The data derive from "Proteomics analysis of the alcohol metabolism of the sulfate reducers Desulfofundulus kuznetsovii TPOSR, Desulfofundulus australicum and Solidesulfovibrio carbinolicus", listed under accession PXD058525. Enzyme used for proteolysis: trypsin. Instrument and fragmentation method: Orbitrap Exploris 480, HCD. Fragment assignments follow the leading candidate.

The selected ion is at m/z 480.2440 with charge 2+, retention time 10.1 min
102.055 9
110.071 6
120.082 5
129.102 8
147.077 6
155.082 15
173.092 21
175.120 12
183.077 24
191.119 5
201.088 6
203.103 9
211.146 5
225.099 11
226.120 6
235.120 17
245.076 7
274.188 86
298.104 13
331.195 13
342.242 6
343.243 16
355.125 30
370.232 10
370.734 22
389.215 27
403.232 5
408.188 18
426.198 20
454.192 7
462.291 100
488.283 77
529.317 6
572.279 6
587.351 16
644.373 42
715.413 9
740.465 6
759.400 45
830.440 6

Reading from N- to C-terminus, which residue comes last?
Residue: arginine (R).

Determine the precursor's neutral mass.
Neutral mass = 2 × (m/z − 1.00728) = 958.473 Da.

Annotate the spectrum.
175.120 y(1), 274.188 y(2), 389.215 y(3), 488.283 y(4), 587.351 y(5), 644.373 y(6), 759.400 y(7), 830.440 y(8), 201.088 b(2), 183.077 b(2)-18, 298.104 b(3)-18, 355.125 b(4)-18, 454.192 b(5)-18, 102.055 a(1), 173.092 a(2)

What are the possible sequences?
EADGVVDVR (prob. 0.99)

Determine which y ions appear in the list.
y1, y2, y3, y4, y5, y6, y7 and y8.